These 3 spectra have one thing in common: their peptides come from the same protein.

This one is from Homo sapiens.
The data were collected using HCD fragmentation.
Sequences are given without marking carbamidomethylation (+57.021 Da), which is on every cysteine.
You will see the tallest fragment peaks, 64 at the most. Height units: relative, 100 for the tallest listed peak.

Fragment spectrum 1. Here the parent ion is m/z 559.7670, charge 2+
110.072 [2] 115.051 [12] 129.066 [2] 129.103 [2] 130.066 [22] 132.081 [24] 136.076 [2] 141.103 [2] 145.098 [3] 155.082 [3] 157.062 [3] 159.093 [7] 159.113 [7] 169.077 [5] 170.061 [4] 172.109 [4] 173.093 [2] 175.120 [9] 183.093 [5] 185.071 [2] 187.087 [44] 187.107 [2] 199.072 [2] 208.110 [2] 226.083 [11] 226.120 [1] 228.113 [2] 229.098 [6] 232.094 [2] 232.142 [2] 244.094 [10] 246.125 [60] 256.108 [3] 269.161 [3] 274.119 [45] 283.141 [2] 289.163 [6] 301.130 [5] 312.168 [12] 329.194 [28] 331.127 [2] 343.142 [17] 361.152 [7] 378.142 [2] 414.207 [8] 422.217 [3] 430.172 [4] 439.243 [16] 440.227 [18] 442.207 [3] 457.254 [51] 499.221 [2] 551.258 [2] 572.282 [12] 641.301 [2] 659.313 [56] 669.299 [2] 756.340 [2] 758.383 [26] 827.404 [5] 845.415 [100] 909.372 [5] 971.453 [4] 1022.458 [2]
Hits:
1) SWSVSDQPGR | 99%
Ions assigned:
PG internal 155.082
Imm-W 159.093
SV-CO internal 159.113
y1 175.120
SV internal 187.107
QP internal 226.120
y2 232.142
DQ internal 244.094
a2 246.125
b2-H2O 256.108
b2 274.119
QPG internal 283.141
y3-NH3 312.168
y3 329.194
SDQ internal 331.127
b3-H2O 343.142
b3 361.152
y8-H2O 2+ 414.207
y4-H2O 439.243
y4-NH3 440.227
b4-H2O 442.207
y4 457.254
parent-NH3 2+ 551.258
y5 572.282
y6-H2O 641.301
y6 659.313
y7 758.383
y8-H2O 827.404
y8 845.415

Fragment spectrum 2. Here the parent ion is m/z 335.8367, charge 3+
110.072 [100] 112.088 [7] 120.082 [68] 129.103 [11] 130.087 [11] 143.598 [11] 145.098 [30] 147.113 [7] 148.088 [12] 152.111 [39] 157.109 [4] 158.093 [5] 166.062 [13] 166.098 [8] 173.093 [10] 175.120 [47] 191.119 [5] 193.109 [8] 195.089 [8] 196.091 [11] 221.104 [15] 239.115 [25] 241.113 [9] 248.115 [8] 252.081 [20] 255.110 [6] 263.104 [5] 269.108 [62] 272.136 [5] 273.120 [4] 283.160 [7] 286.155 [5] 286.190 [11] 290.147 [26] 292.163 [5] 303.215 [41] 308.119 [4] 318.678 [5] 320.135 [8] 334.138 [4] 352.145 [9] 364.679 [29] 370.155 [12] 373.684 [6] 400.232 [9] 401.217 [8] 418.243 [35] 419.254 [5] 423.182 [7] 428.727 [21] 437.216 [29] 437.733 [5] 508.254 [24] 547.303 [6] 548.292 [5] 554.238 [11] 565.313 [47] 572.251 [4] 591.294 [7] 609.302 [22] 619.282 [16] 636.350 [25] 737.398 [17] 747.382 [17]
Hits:
1) MHTAFDRK | 99%
Ions assigned:
Imm-H 110.072
Imm-R-NH3 112.088
Imm-F 120.082
y1-H2O 129.103
y1-NH3 130.087
y2-NH3 2+ 143.598
TA-CO internal 145.098
y1 147.113
y2 2+ 152.111
TA internal 173.093
HT-H2O internal 221.104
HT internal 239.115
a2 241.113
FD internal 263.104
b2 269.108
DR internal 272.136
y4 2+ 283.160
y2-NH3 286.190
y2 303.215
y5 2+ 318.678
b6 2+ 352.145
b3 370.155
y3-H2O 400.232
y3-NH3 401.217
y3 418.243
b4-H2O 423.182
y7-H2O 2+ 428.727
y7 2+ 437.733
y4-H2O 547.303
y4 565.313
y5 636.350
y6 737.398

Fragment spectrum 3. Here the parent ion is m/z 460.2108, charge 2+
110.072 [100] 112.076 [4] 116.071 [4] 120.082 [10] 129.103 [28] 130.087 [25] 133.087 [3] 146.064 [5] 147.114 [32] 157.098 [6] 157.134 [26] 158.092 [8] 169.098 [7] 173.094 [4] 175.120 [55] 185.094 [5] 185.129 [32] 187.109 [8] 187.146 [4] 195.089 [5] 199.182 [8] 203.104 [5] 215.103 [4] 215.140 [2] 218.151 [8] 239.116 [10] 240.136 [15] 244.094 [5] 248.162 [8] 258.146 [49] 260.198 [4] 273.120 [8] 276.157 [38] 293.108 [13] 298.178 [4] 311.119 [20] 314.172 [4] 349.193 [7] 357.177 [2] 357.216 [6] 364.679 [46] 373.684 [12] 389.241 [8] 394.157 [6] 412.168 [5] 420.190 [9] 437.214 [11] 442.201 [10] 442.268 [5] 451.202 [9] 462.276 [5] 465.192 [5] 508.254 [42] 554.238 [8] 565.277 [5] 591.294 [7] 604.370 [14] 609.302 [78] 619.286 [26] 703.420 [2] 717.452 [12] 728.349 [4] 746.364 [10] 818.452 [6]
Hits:
1) [Acetyl]-MHTAFDR | 99%
Ions assigned:
Imm-H 110.072
Imm-F 120.082
a1 146.064
y1-NH3 158.092
TA internal 173.094
y1 175.120
HT internal 239.116
y2-NH3 273.120
b2-H2O 293.108
b2 311.119
y6-H2O 2+ 364.679
y6 2+ 373.684
b3-H2O 394.157
b3 412.168
y3-NH3 420.190
y3 437.214
parent-H2O 2+ 451.202
b4-H2O 465.192
y4 508.254
y5-H2O 591.294
y5 609.302
y6-H2O 728.349
y6 746.364

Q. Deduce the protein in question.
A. WD repeat and FYVE domain-containing protein 3 (WDFY3, Q8IZQ1).